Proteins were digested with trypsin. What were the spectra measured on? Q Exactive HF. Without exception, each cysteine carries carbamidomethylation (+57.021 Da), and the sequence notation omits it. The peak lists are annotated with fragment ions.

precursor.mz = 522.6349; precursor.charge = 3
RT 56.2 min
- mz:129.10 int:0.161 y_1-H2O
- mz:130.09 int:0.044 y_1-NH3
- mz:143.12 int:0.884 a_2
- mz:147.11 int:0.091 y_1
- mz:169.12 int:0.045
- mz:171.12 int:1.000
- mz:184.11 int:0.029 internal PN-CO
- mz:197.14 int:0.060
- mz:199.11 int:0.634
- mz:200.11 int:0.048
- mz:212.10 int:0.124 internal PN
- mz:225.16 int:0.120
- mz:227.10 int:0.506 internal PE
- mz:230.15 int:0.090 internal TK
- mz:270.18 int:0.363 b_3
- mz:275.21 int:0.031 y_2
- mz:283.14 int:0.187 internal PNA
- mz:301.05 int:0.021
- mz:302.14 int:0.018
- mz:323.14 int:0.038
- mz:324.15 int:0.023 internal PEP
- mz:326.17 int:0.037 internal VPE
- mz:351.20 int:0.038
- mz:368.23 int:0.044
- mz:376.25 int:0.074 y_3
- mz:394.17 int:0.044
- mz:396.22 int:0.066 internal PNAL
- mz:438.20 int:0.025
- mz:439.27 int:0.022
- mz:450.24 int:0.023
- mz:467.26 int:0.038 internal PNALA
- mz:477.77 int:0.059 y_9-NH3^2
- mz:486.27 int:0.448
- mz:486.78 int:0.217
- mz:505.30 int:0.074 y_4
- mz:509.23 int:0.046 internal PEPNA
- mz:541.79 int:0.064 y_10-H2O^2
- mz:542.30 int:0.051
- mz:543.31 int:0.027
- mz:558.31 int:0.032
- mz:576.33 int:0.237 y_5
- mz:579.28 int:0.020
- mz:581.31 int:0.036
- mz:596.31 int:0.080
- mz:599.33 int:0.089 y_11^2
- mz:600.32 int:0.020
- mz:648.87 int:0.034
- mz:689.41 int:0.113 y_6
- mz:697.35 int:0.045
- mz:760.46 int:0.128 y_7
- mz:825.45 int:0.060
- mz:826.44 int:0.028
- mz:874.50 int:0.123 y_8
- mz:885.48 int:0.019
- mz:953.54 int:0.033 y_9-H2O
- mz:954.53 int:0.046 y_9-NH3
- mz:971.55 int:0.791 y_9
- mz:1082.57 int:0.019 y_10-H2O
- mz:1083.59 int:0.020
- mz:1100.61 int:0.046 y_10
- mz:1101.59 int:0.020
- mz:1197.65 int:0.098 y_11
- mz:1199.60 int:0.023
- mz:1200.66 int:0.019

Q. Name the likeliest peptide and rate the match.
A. AVVVPEPNALAETKK (prob. 99%)

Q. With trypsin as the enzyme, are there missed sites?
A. 1 missed: after K14.

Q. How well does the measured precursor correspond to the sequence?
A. The theoretical m/z is 522.6348, which gives an error of +0.3 ppm.